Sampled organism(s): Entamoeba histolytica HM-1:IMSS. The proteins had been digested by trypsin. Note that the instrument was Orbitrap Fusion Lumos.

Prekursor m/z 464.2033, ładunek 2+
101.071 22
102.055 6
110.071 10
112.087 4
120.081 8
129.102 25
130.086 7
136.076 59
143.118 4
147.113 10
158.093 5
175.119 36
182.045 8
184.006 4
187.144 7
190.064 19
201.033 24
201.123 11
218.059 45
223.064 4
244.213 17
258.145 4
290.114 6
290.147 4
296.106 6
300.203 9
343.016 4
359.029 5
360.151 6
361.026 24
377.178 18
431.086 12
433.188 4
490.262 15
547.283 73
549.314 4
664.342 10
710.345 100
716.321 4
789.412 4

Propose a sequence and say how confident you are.
GC(+57.02)YGISDR
Probability: 99%

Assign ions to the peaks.
175.119 y1 | 290.147 y2 | 377.178 y3 | 490.262 y4 | 547.283 y5 | 710.345 y6 | 218.059 b2 | 158.093 y1-NH3 | 360.151 y3-NH3 | 190.064 a2 | 201.123 int IS | 258.145 int GIS | 112.087 immonium R-NH3 | 136.076 immonium Y